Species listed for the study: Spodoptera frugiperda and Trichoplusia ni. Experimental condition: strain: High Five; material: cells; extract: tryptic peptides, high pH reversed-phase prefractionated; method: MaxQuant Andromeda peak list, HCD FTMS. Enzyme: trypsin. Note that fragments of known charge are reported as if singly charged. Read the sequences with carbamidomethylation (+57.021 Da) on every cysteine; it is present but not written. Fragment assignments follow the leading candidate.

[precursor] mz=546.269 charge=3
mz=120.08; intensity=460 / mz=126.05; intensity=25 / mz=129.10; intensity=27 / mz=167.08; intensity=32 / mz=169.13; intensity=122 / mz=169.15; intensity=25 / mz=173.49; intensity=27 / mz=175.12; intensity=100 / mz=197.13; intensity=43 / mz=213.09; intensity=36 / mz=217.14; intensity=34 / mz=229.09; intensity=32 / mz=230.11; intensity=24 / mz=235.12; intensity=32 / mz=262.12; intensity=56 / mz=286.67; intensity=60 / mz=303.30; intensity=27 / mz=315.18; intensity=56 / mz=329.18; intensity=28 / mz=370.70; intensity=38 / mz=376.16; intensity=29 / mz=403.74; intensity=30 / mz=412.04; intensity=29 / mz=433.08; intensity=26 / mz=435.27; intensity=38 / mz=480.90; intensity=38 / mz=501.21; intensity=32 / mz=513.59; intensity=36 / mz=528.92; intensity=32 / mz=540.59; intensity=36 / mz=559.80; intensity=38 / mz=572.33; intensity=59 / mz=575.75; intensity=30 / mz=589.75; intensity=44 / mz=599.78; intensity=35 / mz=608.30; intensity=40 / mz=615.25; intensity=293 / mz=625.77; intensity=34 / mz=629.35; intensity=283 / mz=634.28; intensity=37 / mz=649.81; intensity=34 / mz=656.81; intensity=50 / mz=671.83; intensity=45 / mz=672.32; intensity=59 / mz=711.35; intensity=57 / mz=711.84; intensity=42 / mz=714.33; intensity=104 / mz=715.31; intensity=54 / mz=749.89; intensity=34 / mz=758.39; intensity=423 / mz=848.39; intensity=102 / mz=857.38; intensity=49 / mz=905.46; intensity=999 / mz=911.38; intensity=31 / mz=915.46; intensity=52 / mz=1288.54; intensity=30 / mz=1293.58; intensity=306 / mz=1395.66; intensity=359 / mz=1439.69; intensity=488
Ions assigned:
175.12: y1
435.27: y3
572.33: y4
286.67: y4(2+)
629.35: y5
315.18: y5(2+)
758.39: y6
905.46: y7
559.80: y9(2+)
370.70: y6-H2O(2+)
608.30: y10-NH3(2+)
501.21: b4-H2O
615.25: b5-H2O
714.33: b6-H2O
715.31: b6-NH3
230.11: a2
540.59: precursor-NH3(3+)
229.09: NN internal
262.12: FN internal
376.16: FNN internal
120.08: immonium F
Interpretation: QEFNNVFEGHFLR
Match confidence: firm
PTMs: none
Elemental formula: C75H105N21O21
Calculated monoisotopic mass: 1635.7794 Da
Bonds covered: 7 of 12
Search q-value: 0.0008
Precursor neutral mass: 1635.785 Da